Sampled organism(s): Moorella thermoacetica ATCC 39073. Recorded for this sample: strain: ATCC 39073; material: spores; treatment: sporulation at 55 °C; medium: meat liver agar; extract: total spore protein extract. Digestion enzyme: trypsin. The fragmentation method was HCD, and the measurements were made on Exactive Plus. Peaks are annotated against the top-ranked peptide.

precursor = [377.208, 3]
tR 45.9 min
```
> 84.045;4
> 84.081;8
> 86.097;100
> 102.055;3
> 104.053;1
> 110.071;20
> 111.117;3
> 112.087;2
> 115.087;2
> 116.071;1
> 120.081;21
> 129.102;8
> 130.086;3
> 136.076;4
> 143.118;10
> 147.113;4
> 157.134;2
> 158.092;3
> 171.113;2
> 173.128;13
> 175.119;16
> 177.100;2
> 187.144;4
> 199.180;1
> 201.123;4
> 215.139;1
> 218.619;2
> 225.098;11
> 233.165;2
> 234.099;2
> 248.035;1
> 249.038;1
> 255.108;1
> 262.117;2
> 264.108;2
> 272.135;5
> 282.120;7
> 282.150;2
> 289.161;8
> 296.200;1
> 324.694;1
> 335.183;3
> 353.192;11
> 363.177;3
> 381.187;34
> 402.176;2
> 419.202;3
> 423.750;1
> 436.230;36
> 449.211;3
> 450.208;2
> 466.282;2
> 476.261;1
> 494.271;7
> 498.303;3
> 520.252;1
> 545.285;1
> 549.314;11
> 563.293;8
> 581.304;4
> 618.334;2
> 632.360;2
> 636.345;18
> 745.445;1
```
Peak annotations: 175.119: y1 | 289.161: y2 | 436.230: y3 | 218.619: y3(2+) | 549.314: y4 | 636.345: y5 | 225.098: b2 | 282.120: b3 | 381.187: b4 | 494.271: b5 | 581.304: b6 | 158.092: y1-NH3 | 272.135: y2-NH3 | 419.202: y3-NH3 | 618.334: y5-H2O | 264.108: b3-H2O | 363.177: b4-H2O | 476.261: b5-H2O | 563.293: b6-H2O | 282.150: b6-H2O(2+) | 353.192: a4 | 173.128: int(IS-CO) | 201.123: int(IS) | 262.117: int(FN) | 86.097: L/I immonium | 110.071: H immonium | 112.087: R-NH3 immonium | 120.081: F immonium
Suggested sequence: HSGVISLFNR
Confidence: high, 99%
Also possible: -
PTMs: none
Chemical formula: C50H80N16O14
Observed mass: 1128.602 Da
Residues whose order the peaks leave open: H1-S2